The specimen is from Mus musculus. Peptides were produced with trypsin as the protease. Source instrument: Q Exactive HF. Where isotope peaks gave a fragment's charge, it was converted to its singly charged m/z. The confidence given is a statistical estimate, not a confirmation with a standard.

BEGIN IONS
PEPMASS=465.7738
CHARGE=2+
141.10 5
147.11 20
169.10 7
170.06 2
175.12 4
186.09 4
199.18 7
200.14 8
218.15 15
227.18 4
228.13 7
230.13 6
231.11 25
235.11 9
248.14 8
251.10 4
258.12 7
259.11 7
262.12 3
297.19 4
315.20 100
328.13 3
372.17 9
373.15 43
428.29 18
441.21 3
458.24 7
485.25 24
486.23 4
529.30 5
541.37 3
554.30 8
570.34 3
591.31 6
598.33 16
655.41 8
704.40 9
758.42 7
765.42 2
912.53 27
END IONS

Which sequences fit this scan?
QFNLIPAK
Est. probability: 99%

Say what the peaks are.
y1 147.11, y2 218.15, y3 315.20, y4 428.29, y5 541.37, y6 655.41, y2-H2O 200.14, y3-H2O 297.19, b2-H2O 258.12, b2-NH3 259.11, b3-H2O 372.17, b3-NH3 373.15, b4-H2O 485.25, b4-NH3 486.23, b5-H2O 598.33, a2 248.14, int(PA-CO) 141.10, int(PA) 169.10, int(LI-CO) 199.18, int(LI) 227.18, int(NL) 228.13, int(FN) 262.12

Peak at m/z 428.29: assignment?
What appears at m/z 428.29 is y4, namely the last 4 residues (IPAK), charge 1+.